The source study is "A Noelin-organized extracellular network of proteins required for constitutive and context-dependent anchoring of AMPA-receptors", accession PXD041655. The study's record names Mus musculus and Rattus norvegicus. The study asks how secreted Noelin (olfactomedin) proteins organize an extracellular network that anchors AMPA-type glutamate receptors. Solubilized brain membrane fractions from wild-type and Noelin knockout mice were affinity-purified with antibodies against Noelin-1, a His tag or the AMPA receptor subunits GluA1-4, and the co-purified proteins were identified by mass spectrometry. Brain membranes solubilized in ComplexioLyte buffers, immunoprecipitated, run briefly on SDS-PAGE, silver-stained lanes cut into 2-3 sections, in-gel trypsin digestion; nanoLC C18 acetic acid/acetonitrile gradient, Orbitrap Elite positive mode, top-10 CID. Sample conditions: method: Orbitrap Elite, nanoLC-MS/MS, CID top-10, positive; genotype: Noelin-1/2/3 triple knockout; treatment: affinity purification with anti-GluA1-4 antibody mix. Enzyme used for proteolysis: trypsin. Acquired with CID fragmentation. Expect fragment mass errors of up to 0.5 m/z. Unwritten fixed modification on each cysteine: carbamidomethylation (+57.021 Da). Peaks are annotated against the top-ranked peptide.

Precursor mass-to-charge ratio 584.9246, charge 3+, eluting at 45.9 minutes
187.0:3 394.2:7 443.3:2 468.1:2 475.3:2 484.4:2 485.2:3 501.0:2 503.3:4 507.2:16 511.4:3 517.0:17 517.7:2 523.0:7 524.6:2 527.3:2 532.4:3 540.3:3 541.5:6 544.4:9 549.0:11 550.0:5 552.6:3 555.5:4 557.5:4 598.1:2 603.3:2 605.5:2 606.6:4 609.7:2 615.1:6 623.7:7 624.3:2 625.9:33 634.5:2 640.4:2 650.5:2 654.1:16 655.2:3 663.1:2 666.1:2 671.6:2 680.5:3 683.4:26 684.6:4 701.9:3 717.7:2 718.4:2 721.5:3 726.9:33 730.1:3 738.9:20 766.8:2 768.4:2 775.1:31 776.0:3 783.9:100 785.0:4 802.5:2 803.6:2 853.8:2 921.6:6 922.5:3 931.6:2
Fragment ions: b2 187.0; y3 394.2; b5 503.3; y4 507.2; y12-H2O+++ 517.0; y8++ 544.4; y9++ 625.9; y5 654.1; y5 iso1 655.2; b6 666.1; y10++ 683.4; y11++ 726.9; y12++ 783.9
Sequence: GENSDYRYNFLSCK
P(correct): 99%
Other possibilities: none
PTMs: only the fixed ones; Elemental formula: C75H109N21O26S; Explained intensity: 57%; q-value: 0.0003; Taxon: Mus musculus; Observed mass: 1751.752 Da; Order not shown by the fragments: G1-E2, R7-N9, S12-K14